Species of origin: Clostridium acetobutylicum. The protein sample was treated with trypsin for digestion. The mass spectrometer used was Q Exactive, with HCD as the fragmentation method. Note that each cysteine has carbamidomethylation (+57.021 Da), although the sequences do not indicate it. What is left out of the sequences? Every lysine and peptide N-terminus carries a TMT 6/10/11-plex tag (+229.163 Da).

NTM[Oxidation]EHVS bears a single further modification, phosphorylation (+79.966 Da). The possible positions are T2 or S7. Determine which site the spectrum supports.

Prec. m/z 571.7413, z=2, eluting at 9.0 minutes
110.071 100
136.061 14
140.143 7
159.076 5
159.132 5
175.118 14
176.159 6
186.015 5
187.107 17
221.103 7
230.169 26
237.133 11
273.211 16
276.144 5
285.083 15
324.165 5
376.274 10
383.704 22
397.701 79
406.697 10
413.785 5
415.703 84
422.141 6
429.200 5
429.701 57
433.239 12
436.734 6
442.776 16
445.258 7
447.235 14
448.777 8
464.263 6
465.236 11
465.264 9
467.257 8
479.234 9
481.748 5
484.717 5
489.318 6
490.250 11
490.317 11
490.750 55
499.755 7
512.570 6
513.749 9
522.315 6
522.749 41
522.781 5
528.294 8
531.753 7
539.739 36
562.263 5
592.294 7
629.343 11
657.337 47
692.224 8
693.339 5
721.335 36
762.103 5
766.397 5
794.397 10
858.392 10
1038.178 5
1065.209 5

Looking at y2 at 285.083, b5++ at 429.701 and b4 at 721.335, the match is with S7, not with T2. NTM[Oxidation]EHVS[Phospho], modified at S7.

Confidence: confident
Interpreted peaks:
110.07,immonium H
186.02,y1
187.11,y2-H3PO4
230.17,whole tag
285.08,y2
324.17,y3-H3PO4
422.14,y3
429.70,b5++
445.26,b2
479.23,b6++
522.75,prec-H3PO4++
528.29,b3-CH4SO
539.74,prec-CH4SO++
592.29,b3
657.34,b4-CH4SO
693.34,a4
721.34,b4
794.40,b5-CH4SO
858.39,b5